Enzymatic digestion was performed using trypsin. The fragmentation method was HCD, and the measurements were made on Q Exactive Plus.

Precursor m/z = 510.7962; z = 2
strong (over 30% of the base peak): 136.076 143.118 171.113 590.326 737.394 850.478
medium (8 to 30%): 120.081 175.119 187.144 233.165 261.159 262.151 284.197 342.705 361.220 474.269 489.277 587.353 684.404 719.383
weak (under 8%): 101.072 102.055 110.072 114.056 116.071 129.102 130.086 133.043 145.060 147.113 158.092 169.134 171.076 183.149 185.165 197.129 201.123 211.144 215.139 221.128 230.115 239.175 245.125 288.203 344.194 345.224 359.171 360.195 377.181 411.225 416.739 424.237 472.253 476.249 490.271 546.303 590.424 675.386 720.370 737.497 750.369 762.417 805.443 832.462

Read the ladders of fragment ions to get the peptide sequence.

From precursor m/z 510.7962 and charge 2+, the neutral mass comes to 1019.578 Da.

The y ladder begins at 19.018 (water plus a proton) and is read from the C-terminus:
y1 175.119: +156.101 = R
y2 262.151: +87.032 = S
y3 361.220: +99.069 = V
y4 489.277: +128.057 = Q
y5 590.326: +101.049 = T
y6 737.394: +147.068 = F
y7 850.478: +113.084 = L/I
Step from the final y ion to the whole peptide (MH+): 170.11 = possibly A + V, or G + L/I (order not shown)

b series | from N-terminus | start H+ (1.007):
b2 171.113: +170.106 = possibly A + V, or G + L/I (order not shown)
b3 284.197: +113.084 = L/I

Partial sequence: (170.106 Da)LFTQVSR. Leu and Ile weigh the same, so both are written L.

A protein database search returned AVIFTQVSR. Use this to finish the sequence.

170.106: AV, 170.106 by calculation
Total: 1019.576 Da calculated, 1019.578 Da from the precursor.

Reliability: near certain, 99%
Interpreted peaks:
101.072,immonium Q
120.081,immonium F
143.118,a2
158.092,y1-NH3
171.113,b2
175.119,y1
230.115,internal TQ
233.165,internal IF-CO
245.125,y2-NH3
261.159,internal IF
262.151,y2
284.197,b3
344.194,y3-NH3
359.171,internal FTQ-H2O
360.195,y6-H2O 2+
361.220,y3
377.181,internal FTQ
416.739,y7-H2O 2+
472.253,y4-NH3
476.249,internal FTQV
489.277,y4
590.326,y5
719.383,y6-H2O
720.370,y6-NH3
737.394,y6
832.462,y7-H2O
850.478,y7